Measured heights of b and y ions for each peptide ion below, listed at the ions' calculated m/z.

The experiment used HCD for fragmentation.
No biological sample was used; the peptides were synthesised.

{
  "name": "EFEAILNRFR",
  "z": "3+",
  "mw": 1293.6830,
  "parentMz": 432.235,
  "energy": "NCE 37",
  "peakList": [[175.119, 34, "y1"], [239.648, 3, "y3^2+"], [277.118, 7, "b2"], [296.669, 15, "y4^2+"], [322.187, 17, "y2"], [353.211, 63, "y5^2+"], [409.753, 47, "y6^2+"], [445.272, 100, "y7^2+"], [478.288, 2, "y3"], [509.793, 68, "y8^2+"], [583.327, 7, "y9^2+"], [592.331, 8, "y4"], [705.415, 11, "y5"], [818.500, 2, "y6"], [889.537, 2, "y7"]]
}

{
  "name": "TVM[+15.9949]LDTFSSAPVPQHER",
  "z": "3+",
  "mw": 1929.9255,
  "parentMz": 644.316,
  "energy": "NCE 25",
  "peakList": [[175.119, 3, "y1"], [201.123, 34, "b2"], [304.162, 2, "y2"], [333.670, 24, "y5^2+"], [348.159, 20, "b3"], [431.730, 25, "y7^2+"], [441.220, 4, "y3"], [461.243, 3, "b4"], [467.249, 5, "y8^2+"], [510.765, 4, "y9^2+"], [554.281, 8, "y10^2+"], [569.279, 2, "y4"], [576.270, 4, "b5"], [627.815, 7, "y11^2+"], [666.332, 63, "y5"], [677.317, 5, "b6"], [678.339, 13, "y12^2+"], [735.852, 29, "y13^2+"], [765.400, 3, "y6"], [792.394, 37, "y14^2+"], [824.386, 3, "b7"], [862.453, 62, "y7"], [865.912, 100, "y15^2+"], [933.490, 6, "y8"], [1020.522, 5, "y9"], [1069.487, 2, "b10"], [1107.554, 6, "y10"], [1254.623, 2, "y11"]]
}

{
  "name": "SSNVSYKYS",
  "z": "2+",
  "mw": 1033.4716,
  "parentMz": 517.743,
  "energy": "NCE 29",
  "peakList": [[106.050, 12, "y1"], [175.071, 40, "b2"], [269.113, 18, "y2"], [289.114, 46, "b3"], [388.183, 24, "b4"], [397.208, 43, "y3"], [560.271, 25, "y4"], [647.304, 100, "y5"], [746.372, 26, "y6"], [860.415, 21, "y7"]]
}

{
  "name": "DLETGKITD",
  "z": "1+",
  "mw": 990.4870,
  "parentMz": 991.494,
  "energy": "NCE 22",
  "peakList": [[459.209, 11, "b4"], [476.271, 9, "y4"], [516.230, 9, "b5"], [533.293, 9, "y5"], [634.341, 18, "y6"], [644.325, 27, "b6"], [757.409, 100, "b7"], [763.383, 8, "y7"], [858.457, 44, "b8"], [876.467, 14, "y8"]]
}

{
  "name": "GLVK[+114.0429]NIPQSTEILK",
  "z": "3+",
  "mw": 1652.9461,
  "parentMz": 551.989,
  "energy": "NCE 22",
  "peakList": [[147.113, 1, "y1"], [171.113, 14, "b2"], [260.197, 1, "y2"], [270.181, 7, "b3"], [313.685, 1, "b5^2+"], [345.705, 1, "y6^2+"], [370.227, 8, "b6^2+"], [418.753, 3, "b7^2+"], [458.261, 100, "y8^2+"], [482.782, 4, "b8^2+"], [502.324, 1, "y4"], [512.319, 7, "b4"], [514.803, 7, "y9^2+"], [526.298, 1, "b9^2+"], [571.824, 2, "y10^2+"], [603.371, 4, "y5"], [626.362, 14, "b5"], [690.403, 22, "y6"], [692.893, 37, "y11^2+"], [739.446, 39, "b6"], [742.428, 67, "y12^2+"], [818.462, 12, "y7"], [915.515, 56, "y8"], [1142.642, 2, "y10"]]
}

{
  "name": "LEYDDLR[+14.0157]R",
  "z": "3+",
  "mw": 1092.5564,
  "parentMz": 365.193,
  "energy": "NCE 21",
  "peakList": [[175.119, 2, "y1"], [229.664, 20, "y3^2+"], [243.134, 9, "b2"], [287.177, 8, "y4^2+"], [344.690, 4, "y5^2+"], [426.222, 100, "y6^2+"], [490.743, 89, "y7^2+"]]
}

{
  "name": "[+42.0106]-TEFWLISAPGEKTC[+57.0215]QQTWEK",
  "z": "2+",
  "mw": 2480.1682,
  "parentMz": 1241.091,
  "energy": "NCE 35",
  "peakList": [[147.113, 2, "y1"], [273.108, 14, "b2"], [276.155, 6, "y2"], [420.177, 100, "b3"], [462.235, 8, "y3"], [563.282, 5, "y4"], [606.256, 82, "b4"], [691.341, 4, "y5"], [719.340, 22, "b5"], [746.348, 8, "y12^2+"], [781.867, 2, "y13^2+"], [819.400, 2, "y6"], [825.383, 2, "y14^2+"], [881.925, 3, "y15^2+"], [979.430, 6, "y7"], [1031.507, 2, "y17^2+"], [1080.478, 8, "y8"], [1208.573, 4, "y9"], [1394.637, 4, "y11"], [1491.690, 29, "y12"], [1562.727, 5, "y13"], [1649.759, 9, "y14"]]
}

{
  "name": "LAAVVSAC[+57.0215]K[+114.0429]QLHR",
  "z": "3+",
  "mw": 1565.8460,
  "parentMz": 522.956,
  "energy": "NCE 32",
  "peakList": [[175.119, 26, "y1"], [185.128, 59, "b2"], [256.166, 29, "b3"], [312.178, 27, "y2"], [355.234, 4, "b4"], [425.262, 13, "y3"], [478.248, 16, "y6^2+"], [513.767, 28, "y7^2+"], [553.320, 17, "y4"], [557.283, 83, "y8^2+"], [606.817, 100, "y9^2+"], [656.351, 33, "y10^2+"], [691.870, 76, "y11^2+"], [727.388, 44, "y12^2+"], [795.458, 15, "y5"], [955.489, 30, "y6"], [1026.526, 19, "y7"], [1113.558, 54, "y8"], [1212.627, 15, "y9"]]
}

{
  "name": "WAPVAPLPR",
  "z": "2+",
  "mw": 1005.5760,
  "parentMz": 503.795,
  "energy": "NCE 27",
  "peakList": [[258.124, 11, "b2"], [277.176, 1, "y5^2+"], [375.237, 100, "y7^2+"], [410.756, 3, "y8^2+"], [482.309, 20, "y4"], [525.282, 1, "b5"], [553.346, 27, "y5"], [652.414, 8, "y6"], [749.467, 43, "y7"], [820.504, 3, "y8"]]
}

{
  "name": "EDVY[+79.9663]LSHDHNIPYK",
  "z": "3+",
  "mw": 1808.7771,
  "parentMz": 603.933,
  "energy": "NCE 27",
  "peakList": [[147.113, 13, "y1"], [245.077, 14, "b2"], [310.176, 6, "y2"], [344.145, 2, "b3"], [386.211, 6, "y6^2+"], [407.229, 46, "y3"], [443.725, 4, "y7^2+"], [512.254, 17, "y8^2+"], [520.313, 5, "y4"], [555.770, 48, "y9^2+"], [612.312, 53, "y10^2+"], [634.356, 7, "y5"], [645.743, 3, "b10^2+"], [702.285, 3, "b11^2+"], [733.827, 100, "y11^2+"], [771.415, 7, "y6"], [783.361, 32, "y12^2+"], [832.343, 2, "b13^2+"], [840.875, 11, "y13^2+"], [886.442, 4, "y7"], [1110.533, 1, "y9"]]
}

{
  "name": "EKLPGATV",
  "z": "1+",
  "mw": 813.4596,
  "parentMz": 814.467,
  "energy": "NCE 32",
  "peakList": [[219.134, 3, "y2"], [258.145, 4, "b2"], [290.171, 2, "y3"], [371.229, 14, "b3"], [444.245, 100, "y5"], [468.282, 1, "b4"], [525.303, 1, "b5"], [557.329, 15, "y6"], [596.340, 6, "b6"], [697.388, 4, "b7"]]
}

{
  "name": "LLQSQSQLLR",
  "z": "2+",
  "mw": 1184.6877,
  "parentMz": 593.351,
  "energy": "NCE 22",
  "peakList": [[175.119, 19, "y1"], [227.175, 41, "b2"], [288.203, 15, "y2"], [355.234, 34, "b3"], [401.287, 12, "y3"], [442.266, 8, "b4"], [480.267, 100, "y8^2+"], [529.346, 8, "y4"], [536.809, 24, "y9^2+"], [570.325, 11, "b5"], [616.378, 38, "y5"], [657.357, 3, "b6"], [744.436, 17, "y6"], [785.415, 4, "b7"], [831.468, 71, "y7"], [898.499, 5, "b8"], [959.527, 54, "y8"], [1011.583, 6, "b9"], [1072.611, 2, "y9"]]
}

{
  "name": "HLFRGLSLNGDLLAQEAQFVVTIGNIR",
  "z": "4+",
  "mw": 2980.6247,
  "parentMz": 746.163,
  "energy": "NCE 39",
  "peakList": [[175.119, 46, "y1"], [242.147, 10, "b6^3+"], [251.150, 23, "b2"], [288.203, 4, "y2"], [398.219, 3, "b3"], [402.246, 8, "y3"], [459.267, 36, "y4"], [462.774, 3, "b8^2+"], [519.796, 3, "b9^2+"], [548.307, 8, "b10^2+"], [554.320, 3, "b4"], [572.352, 19, "y5"], [605.820, 100, "b11^2+"], [662.362, 86, "b12^2+"], [673.399, 46, "y6"], [718.904, 39, "b13^2+"], [724.425, 4, "b6"], [754.423, 26, "b14^2+"], [772.468, 52, "y7"], [818.452, 15, "b15^2+"], [871.536, 31, "y8"], [882.973, 8, "b16^2+"], [918.492, 5, "b17^2+"], [982.521, 6, "b18^2+"], [1018.604, 27, "y9"], [1029.553, 4, "y19^2+"], [1038.584, 4, "b9"], [1129.611, 5, "y21^2+"], [1146.663, 10, "y10"], [1210.633, 18, "b11"], [1217.700, 5, "y11"], [1290.700, 3, "b24^2+"], [1323.717, 7, "b12"], [1346.743, 4, "y12"], [1507.838, 6, "b14"]]
}

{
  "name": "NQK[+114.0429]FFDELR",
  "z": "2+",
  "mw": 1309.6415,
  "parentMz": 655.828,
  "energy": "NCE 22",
  "peakList": [[175.119, 32, "y1"], [243.109, 37, "b2"], [288.203, 21, "y2"], [417.246, 20, "y3"], [485.247, 61, "b3"], [532.273, 20, "y4"], [534.777, 30, "y7^2+"], [598.807, 70, "y8^2+"], [632.315, 19, "b4"], [679.341, 43, "y5"], [779.383, 10, "b5"], [826.409, 100, "y6"], [894.410, 5, "b6"], [1023.453, 9, "b7"], [1068.547, 72, "y7"], [1136.537, 13, "b8"]]
}